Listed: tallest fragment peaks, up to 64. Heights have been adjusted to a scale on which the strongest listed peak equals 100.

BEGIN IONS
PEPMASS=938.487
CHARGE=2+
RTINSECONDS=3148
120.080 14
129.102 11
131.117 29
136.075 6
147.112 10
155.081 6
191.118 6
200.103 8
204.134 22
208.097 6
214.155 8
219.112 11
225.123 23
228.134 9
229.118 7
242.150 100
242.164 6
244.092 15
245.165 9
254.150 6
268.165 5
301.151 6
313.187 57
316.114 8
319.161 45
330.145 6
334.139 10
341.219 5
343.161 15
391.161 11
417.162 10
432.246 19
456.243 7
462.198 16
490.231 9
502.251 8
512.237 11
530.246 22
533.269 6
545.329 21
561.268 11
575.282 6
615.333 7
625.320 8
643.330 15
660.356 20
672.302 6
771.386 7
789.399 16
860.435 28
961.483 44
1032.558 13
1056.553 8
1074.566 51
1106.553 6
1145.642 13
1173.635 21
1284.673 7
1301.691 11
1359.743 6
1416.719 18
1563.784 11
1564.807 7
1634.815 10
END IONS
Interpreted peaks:
* 147.112 = y1 +K
* 204.134 = y2 +G
* 319.161 = y3 +D
* 432.246 = y4 +I
* 545.329 = y5 +L
* 660.356 = y6 +D
* 789.399 = y7 +E
* 860.435 = y8 +A
* 961.483 = y9 +T
* 1074.566 = y10 +I
* 1173.635 = y11 +V
* 1301.691 = y12 +Q
* 1416.719 = y13 +D
* 1563.784 = y14 +F
* 1634.815 = y15 +A
* 242.150 = b2 +LQ
* 313.187 = b3 +A
* 575.282 = b5 +FD
* 129.102 = y1-H2O
* 301.151 = y3-H2O
* 643.330 = y6-NH3
* 771.386 = y7-H2O
* 1056.553 = y10-H2O
* 1284.673 = y12-NH3
* 225.123 = b2-NH3
* 214.155 = a2
* 191.118 = int. AF-CO
* 200.103 = int. QA
* 219.112 = int. AF
* 228.134 = int. QV
* 229.118 = int. DL
* 244.092 = int. DQ
* 316.114 = int. AED
* 334.139 = int. AFD
* 341.219 = int. QVI
* 343.161 = int. DQV
* 391.161 = int. FDQ
* 417.162 = int. TAED
* 456.243 = int. DQVI
* 462.198 = int. QAFD
* 490.231 = int. FDQV
* 120.080 = F immonium
Best match: LQAFDQVITAEDLIDGK
Certainty: 0.99
Elemental formula: C83H134N20O29
Theoretical neutral mass: 1874.9626 Da
Intensity explained: 79%
Bonds covered: 15 of 16
Measured neutral mass: 1874.959 Da
Residues whose order the peaks leave open: L1-Q2

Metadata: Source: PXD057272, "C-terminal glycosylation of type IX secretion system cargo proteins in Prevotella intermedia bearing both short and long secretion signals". The sample material stems from Prevotella intermedia ATCC 25611 = DSM 20706. The peptides result from digestion with trypsin. Recorded on Orbitrap Fusion Lumos.